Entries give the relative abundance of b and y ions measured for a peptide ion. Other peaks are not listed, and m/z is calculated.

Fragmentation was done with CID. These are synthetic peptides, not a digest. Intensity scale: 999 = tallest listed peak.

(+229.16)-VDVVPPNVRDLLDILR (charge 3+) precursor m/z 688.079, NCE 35
288.203 13 y2
329.239 63 b1
401.287 557 y3
444.266 417 b2
516.314 38 y4
543.334 266 b3
556.843 13 y9^2
603.364 38 b9^2
629.398 38 y5
642.402 468 b4
660.877 101 b10^2
662.391 38 y11^2
710.917 114 y12^2
717.419 25 b11^2
742.482 152 y6
760.451 114 y13^2
773.961 38 b12^2
809.986 278 y14^2
831.475 999 b13^2
857.509 89 y7
867.499 303 y15^2
888.017 164 b14^2
944.559 278 b15^2
950.551 25 b7

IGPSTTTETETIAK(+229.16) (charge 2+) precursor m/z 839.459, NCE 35
268.166 10 b3
355.198 20 b4
376.276 619 y1
447.313 999 y2
456.245 40 b5
510.792 40 y7^2
557.293 40 b6
560.397 390 y3
561.316 70 y8^2
611.840 60 y9^2
658.341 80 b7
661.445 599 y4
662.364 90 y10^2
754.406 969 y12^2
782.917 370 y13^2
787.383 340 b8
790.487 599 y5
888.431 70 b9
891.535 779 y6
1017.474 150 b10
1020.577 450 y7
1118.521 120 b11
1121.625 519 y8
1222.673 430 y9
1231.605 240 b12
1302.642 250 b13
1323.720 150 y10
1410.753 30 y11
1507.805 10 y12

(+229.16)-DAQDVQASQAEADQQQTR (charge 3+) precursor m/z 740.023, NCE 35
276.167 257 y2
330.675 86 y5^2
388.188 29 y6^2
404.225 285 y3
416.234 143 b2
488.228 57 y8^2
523.747 285 y9^2
532.284 713 y4
544.293 542 b3
587.776 29 y10^2
631.292 143 y11^2
659.320 228 b4
660.342 342 y5
758.388 799 b5
775.369 999 y6
780.374 200 y14^2
837.888 29 y15^2
846.406 542 y7
886.447 342 b6
957.484 970 b7
975.449 542 y8
1044.516 143 b8
1046.486 400 y9
1172.574 285 b9
1174.545 57 y10
1243.612 114 b10
1372.654 86 b11
1443.691 86 b12
1460.672 57 y13
1558.718 29 b13

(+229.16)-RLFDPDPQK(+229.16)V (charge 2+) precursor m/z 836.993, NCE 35
475.344 17 y2
646.424 17 b3
700.456 914 y4
761.451 999 b4
778.453 34 b9^2
912.535 610 y6
973.530 525 b6

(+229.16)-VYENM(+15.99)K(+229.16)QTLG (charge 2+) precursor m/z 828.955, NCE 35
329.239 276 b1
492.302 128 b2
518.787 11 y7^2
583.308 11 y8^2
620.344 170 b6^2
621.345 425 b3
664.840 32 y9^2
684.373 372 b7^2
735.387 978 b4
775.488 74 y5
791.439 999 b9^2
882.423 64 b5
922.523 42 y6
1036.566 255 y7
1165.608 85 y8
1239.681 53 b6
1328.672 287 y9

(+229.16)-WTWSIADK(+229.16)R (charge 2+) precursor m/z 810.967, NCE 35
416.250 70 b1
517.297 60 b2
532.377 999 y2
552.822 10 y7^2
603.346 20 y8^2
647.404 50 y3
703.377 30 b3
718.441 40 y4
723.911 50 b8^2
790.409 80 b4
903.493 50 b5
918.557 50 y6
974.530 30 b6
1089.557 829 b7
1104.636 60 y7
1205.684 80 y8
1446.815 50 b8

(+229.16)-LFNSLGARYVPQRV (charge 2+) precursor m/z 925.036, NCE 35
343.254 57 b1
490.323 29 b2
499.299 86 y4
598.367 86 y5
604.366 57 b3
623.357 86 y11^2
675.890 57 b10^2
680.378 29 y12^2
691.398 57 b4
761.430 86 y6
788.446 114 b12^2
804.482 57 b5
861.503 114 b6
866.496 999 b13^2
917.532 86 y7
1088.641 57 b8
1251.705 29 b9
1350.773 200 b10
1575.885 29 b12

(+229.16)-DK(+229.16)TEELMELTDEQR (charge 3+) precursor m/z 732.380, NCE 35
303.178 137 y2
345.197 157 b1
351.731 39 b2^2
402.255 59 b3^2
432.220 333 y3
445.714 39 y7^2
466.776 196 b4^2
531.298 529 b5^2
547.247 98 y4
587.840 411 b6^2
632.298 78 y10^2
648.295 196 y5
653.360 548 b7^2
696.819 235 y11^2
702.455 196 b2
717.881 999 b8^2
747.343 78 y12^2
761.379 235 y6
774.423 353 b9^2
803.503 59 b3
824.947 137 b10^2
882.461 450 b11^2
890.421 157 y7
925.972 196 y13^2
932.545 98 b4
946.982 176 b12^2
1011.011 235 b13^2
1021.462 685 y8
1061.588 39 b5
1134.546 118 y9
1174.672 39 b6
1263.589 59 y10
1305.712 176 b7

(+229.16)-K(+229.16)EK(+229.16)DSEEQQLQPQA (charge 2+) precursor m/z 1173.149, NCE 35
587.428 10 b1
716.471 10 b2
767.440 20 b7^2
831.469 30 b8^2
895.499 160 b9^2
952.041 190 b10^2
1016.070 999 b11^2
1064.596 10 b12^2
1073.729 10 b3
1128.626 130 b13^2
1188.755 120 b4
1404.830 20 b6
1533.873 30 b7
1661.931 20 b8
1789.990 10 b9
1903.074 30 b10

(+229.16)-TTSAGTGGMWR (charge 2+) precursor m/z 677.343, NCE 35
303.644 140 y5^2
331.218 330 b1
361.198 60 y2
418.198 30 y8^2
432.266 200 b2
492.239 50 y3
519.298 290 b3
549.260 50 y4
590.335 509 b4
606.282 340 y5
647.356 260 b5
707.329 100 y6
748.404 330 b6
764.351 420 y7
805.425 140 b7
835.388 579 y8
862.447 509 b8
922.420 460 y9
993.487 999 b9
1023.468 829 y10
1179.567 480 b10

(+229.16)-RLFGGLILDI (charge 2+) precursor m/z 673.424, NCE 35
247.129 20 y2
437.279 50 b6^2
493.821 170 b7^2
550.363 290 b8^2
586.381 10 y5
607.877 999 b9^2
643.403 20 y6
646.424 30 b3
760.467 10 b5
873.551 60 b6
986.635 90 b7
1099.719 30 b8

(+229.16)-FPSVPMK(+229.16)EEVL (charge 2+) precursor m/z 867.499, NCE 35
377.239 360 b1
489.255 10 y4
537.807 30 y7^2
561.323 100 b3
587.341 20 y8^2
623.375 90 b7^2
630.857 40 y9^2
660.392 250 b4
679.384 100 y10^2
687.896 140 b8^2
752.418 999 b9^2
757.445 20 b5
801.952 849 b10^2
846.513 60 y5
888.485 10 b6
977.554 20 y6
1074.607 619 y7
1173.675 40 y8
1245.743 10 b7
1260.707 30 y9
1357.760 809 y10
1374.786 20 b8
1503.828 20 b9